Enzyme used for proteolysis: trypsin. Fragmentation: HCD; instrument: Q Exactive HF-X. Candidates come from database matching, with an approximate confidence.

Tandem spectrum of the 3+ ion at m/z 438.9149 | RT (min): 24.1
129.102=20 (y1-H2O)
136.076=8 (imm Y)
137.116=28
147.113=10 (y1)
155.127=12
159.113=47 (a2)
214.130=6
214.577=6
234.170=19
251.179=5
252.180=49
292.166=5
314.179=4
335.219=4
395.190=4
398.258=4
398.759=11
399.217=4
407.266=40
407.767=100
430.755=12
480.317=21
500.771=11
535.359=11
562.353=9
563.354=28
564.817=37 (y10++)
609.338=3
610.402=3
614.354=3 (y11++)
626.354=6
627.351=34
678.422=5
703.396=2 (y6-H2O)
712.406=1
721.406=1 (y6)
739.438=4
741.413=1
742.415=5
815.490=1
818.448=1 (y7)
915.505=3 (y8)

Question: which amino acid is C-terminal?
That is lysine (K).

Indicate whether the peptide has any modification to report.
Negative.

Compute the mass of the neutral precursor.
1313.723 Da, found by subtracting 1.00728 from the m/z and multiplying the difference by 3.

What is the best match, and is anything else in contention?
SVGRPPGPYTRK 0.99

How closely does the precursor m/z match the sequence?
theoretical_mz=438.9141; error=+1.9 ppm.

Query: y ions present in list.
y1, y6, y7, y8, y10 and y11.

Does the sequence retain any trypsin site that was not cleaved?
1 found, after R11.